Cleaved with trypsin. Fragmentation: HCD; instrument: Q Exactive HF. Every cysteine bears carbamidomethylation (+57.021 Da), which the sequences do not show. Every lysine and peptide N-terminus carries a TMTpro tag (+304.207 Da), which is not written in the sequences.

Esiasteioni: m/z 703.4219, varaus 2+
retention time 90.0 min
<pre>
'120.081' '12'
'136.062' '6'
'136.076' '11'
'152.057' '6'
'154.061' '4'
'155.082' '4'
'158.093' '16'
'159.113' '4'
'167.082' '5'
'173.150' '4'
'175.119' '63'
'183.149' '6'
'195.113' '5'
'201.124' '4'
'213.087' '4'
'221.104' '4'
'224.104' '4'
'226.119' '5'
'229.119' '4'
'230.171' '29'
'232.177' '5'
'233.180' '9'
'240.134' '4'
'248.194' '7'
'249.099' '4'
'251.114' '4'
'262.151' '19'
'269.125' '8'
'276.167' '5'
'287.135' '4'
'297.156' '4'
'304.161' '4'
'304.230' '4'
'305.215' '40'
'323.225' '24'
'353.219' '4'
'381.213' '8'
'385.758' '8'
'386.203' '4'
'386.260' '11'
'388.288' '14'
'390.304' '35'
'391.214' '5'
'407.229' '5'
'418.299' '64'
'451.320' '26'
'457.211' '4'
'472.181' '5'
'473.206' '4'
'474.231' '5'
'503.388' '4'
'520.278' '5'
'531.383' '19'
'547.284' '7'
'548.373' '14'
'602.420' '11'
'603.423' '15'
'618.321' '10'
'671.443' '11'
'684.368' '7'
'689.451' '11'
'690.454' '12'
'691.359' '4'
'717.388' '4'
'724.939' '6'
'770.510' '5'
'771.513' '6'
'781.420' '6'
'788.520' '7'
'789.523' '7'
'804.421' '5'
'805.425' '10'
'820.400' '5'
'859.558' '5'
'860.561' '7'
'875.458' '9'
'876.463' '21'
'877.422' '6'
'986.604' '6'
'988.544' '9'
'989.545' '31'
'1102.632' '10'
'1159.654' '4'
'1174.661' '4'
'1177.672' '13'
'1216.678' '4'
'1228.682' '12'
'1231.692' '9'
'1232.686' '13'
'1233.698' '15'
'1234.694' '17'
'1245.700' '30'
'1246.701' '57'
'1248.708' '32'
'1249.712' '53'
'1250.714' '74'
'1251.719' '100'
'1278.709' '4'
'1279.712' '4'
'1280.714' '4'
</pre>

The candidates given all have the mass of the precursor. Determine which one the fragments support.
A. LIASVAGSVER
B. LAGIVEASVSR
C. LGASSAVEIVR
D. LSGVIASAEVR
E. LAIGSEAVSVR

Option A, LIASVAGSVER. Totals of matched b and y ions: 14 for A, 4 for B, 3 for C, 3 for D and 5 for E.

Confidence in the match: 99%
Fragment ions: y1 (175.119), y2 (304.161), y5 (547.284), y6 (618.321), y7 (717.388), y8 (804.421), y9 (875.458), y10 (988.544), b1 (418.299), b2 (531.383), b3 (602.420), b4 (689.451), b5 (788.520), b6 (859.558), y1-NH3 (158.093), y2-NH3 (287.135), y3-NH3 (386.203), b4-H2O (671.443), b5-H2O (770.510), a1 (390.304), a2 (503.388), whole tag (305.215)